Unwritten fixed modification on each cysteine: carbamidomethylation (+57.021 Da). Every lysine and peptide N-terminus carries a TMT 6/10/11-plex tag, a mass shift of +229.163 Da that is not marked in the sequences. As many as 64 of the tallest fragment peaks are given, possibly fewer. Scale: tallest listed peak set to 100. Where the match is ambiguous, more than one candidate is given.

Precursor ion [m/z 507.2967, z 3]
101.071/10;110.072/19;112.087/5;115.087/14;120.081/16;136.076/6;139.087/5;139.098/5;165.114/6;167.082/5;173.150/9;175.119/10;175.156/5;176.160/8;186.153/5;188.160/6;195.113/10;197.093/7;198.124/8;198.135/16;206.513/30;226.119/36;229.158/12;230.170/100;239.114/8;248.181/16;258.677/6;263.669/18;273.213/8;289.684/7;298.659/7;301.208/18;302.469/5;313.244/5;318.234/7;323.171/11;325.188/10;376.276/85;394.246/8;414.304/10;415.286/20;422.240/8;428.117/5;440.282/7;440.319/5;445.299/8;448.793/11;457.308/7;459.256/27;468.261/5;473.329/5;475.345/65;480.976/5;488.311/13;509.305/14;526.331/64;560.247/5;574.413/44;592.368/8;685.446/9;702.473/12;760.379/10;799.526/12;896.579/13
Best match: ARS(ph)PPQVVK (0.99)
PTMs: phosphorylation on S3 | Theoretical neutral mass: 1518.8689 Da | Mass error: -0.4 ppm | Backbone bonds with an ion: 8 of 8 | Protein match: Pleckstrin homology domain-containing family H member 2 (PLEKHH2, Q8IVE3) | Species: Homo sapiens | Residues the ladder does not order: none
Marked peaks: 376.276 [y1]; 475.345 [y2]; 574.413 [y3]; 702.473 [y4]; 799.526 [y5]; 896.579 [y6]; 448.793 [y6++]; 301.208 [b1]; 457.308 [b2]; 229.158 [b2++]; 685.446 [y4-NH3]; 440.282 [b2-NH3]; 526.331 [b3-H3PO4]; 263.669 [b3-H3PO4++]; 273.213 [a1]; 323.171 [int(PPQ)]; 325.188 [int(PQV)]; 422.240 [int(PPQV)]; 101.071 [Imm-Q]; 112.087 [Imm-R-NH3]; 230.170 [intact tag]

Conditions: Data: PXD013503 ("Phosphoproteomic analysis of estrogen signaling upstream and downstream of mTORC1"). Organism: Homo sapiens. Data were collected on Q Exactive.